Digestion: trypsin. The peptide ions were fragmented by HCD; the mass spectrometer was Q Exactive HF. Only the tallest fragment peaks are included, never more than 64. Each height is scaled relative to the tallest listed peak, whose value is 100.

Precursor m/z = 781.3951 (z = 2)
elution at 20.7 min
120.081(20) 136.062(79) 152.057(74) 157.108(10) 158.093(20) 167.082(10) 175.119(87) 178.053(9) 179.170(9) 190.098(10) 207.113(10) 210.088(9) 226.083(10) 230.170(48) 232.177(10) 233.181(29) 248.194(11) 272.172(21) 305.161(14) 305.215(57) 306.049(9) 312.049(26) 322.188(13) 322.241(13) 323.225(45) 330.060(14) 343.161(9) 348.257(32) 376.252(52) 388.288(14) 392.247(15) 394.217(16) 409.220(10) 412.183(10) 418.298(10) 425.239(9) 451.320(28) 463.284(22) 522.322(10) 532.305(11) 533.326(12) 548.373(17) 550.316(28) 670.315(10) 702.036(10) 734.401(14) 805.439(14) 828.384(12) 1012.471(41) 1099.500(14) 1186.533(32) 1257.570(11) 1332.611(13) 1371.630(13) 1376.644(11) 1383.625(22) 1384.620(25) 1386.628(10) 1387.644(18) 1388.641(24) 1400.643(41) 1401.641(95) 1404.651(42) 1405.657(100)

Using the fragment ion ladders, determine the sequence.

For precursor m/z 781.3951 and charge 2+: neutral mass 1560.776 Da.

Reading the y ions from the C-terminus, with water plus a proton (19.018) as the start:
y1 175.119: +156.101 = R
y2 322.188: +147.069 = F
y3 409.220: +87.032 = S
y? 670.315: +261.095 = a mass that would fit C(+57.02) + T, or F + N, or M(+15.99) + N
y? 828.384: +158.069 = a mass that would fit A + S, or G + T
y? 1012.471: +184.087 = a mass that would fit P + S
y? 1099.500: +87.029 = S
y? 1186.533: +87.033 = S
MH+ - last y ion: 375.25 = A with the terminal +304.21

b series, reading in from the N-terminus, initial value a proton (1.007):
b1 376.252: +375.245 = A with the terminal +304.21
b2 463.284: +87.032 = S
b3 550.316: +87.032 = S
b5 734.401: +184.085 = a mass that would fit P + S
b6 805.439: +71.038 = A

From b 805.439, y 670.315 and the neutral mass: 87.04 = S

Combined: [TMTpro]-ASS{184.085}AS{261.095}SFR. These steps give only the mass of each gap.

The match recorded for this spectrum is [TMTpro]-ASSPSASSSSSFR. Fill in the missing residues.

184.085 = PS (calculated 184.085)
261.095 = SSS (calculated 261.096)
Total: 1560.770 Da calculated, 1560.776 Da from the precursor.

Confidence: very high, 99%
Ion assignments: 120.081 Imm-F, 157.108 y1-H2O, 158.093 y1-NH3, 175.119 y1, 305.161 y2-NH3, 305.215 cleaved tag, 322.188 y2, 343.161 internal SPSA, 348.257 a1, 376.252 b1, 409.220 y3, 463.284 b2, 522.322 a3, 532.305 b3-H2O, 550.316 b3, 670.315 y6, 734.401 b5, 805.439 b6, 828.384 y8, 1012.471 y10, 1099.500 y11, 1186.533 y12